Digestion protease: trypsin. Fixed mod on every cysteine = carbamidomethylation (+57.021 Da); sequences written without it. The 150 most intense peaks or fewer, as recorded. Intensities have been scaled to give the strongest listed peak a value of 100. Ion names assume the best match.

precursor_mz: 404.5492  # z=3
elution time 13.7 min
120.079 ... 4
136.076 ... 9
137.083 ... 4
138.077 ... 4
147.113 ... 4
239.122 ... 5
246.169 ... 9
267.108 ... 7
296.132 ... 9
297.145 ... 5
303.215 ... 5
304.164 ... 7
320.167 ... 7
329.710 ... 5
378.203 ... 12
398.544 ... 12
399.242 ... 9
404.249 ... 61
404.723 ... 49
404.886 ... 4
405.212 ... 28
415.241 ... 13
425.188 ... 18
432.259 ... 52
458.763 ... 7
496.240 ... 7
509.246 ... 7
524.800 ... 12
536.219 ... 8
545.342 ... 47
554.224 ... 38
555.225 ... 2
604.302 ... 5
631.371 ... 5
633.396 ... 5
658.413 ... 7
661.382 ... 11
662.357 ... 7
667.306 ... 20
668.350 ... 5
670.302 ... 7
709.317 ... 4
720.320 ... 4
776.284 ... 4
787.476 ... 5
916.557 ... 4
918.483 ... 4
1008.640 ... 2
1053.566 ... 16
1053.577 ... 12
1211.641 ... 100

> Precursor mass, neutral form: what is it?
1210.626 Da, i.e. (m/z − 1.00728) × 3.

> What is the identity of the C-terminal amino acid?
K, that is, lysine.

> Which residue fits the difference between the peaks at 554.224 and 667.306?
Observed difference: 113.082. Matching residue: leucine or isoleucine (L/I). Residue mass: 113.084.

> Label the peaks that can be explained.
y1 147.113
internal-HE 267.108
b3 296.132
y2 303.215
y5++ 329.710
precursor-H2O+++ 398.544
internal-LER 399.242
y3-NH3 415.241
b4 425.188
y3 432.259
y7++ 458.763
b5-H2O 536.219
y4 545.342
b5 554.224
b5 M+1 555.225
y5 658.413
b6 667.306
y6 787.476
y8 1053.566
precursor 1211.641

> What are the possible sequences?
GTHEELLERK
Match confidence: high

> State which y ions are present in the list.
y1, y2, y3, y4, y5, y6, y7 and y8.

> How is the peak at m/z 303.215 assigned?
m/z 303.215 is labelled y2, which refers to the last 2 residues (RK), charge 1+.

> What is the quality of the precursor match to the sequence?
m/z (calc) = 404.5508; error = -4.0 ppm.